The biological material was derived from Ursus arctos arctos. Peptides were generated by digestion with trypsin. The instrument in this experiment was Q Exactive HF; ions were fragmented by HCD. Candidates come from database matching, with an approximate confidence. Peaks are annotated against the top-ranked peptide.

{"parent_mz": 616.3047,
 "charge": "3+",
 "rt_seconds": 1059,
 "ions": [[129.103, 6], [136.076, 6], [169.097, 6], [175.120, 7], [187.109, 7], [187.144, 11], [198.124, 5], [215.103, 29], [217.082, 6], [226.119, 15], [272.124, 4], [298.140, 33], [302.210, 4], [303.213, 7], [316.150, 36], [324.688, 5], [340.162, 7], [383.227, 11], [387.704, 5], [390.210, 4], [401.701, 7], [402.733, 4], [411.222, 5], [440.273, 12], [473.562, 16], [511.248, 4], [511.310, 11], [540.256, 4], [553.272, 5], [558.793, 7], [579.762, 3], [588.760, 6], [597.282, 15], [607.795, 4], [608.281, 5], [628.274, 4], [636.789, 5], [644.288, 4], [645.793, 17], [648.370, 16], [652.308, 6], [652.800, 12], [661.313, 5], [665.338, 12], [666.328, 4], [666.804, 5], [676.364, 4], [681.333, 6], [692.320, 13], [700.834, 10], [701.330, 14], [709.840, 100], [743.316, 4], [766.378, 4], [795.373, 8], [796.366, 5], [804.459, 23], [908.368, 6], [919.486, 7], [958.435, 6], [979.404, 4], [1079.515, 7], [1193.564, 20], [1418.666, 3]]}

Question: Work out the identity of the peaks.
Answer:
ion	m/z
y2 +RK	303.213
y3 +H	440.273
y4 +A	511.310
y5 +H	648.370
y5^2	324.688
y7 +GV	804.459
y7^2	402.733
y8 +D	919.486
y9 +C[Carbamidomethyl]	1079.515
y9^2	540.256
y10 +N	1193.564
y10^2	597.282
y11^2 +Q	661.313
y12 +P	1418.666
y12^2	709.840
y13^2 +L	766.378
b2 +VD	215.103
b3 +T	316.150
y1-18	129.103
y11-18^2	652.308
y11-17^2	652.800
y12-18^2	700.834
y12-17^2	701.330
b3-18	298.140
b4-18	411.222
a2	187.109
int. PQ-28	198.124
int. DT	217.082
int. PQ	226.119
int. DGV	272.124
int. PQN	340.162

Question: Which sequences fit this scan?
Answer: VDTLPQNC[Carbamidomethyl]DGVHAHRK (confident)

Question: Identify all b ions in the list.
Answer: b2 and b3.

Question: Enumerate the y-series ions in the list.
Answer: y2, y3, y4, y5, y7, y8, y9, y10, y11, y12 and y13.

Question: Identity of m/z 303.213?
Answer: m/z 303.213 is assigned as y2, that is, the last 2 residues (RK), charge 1+.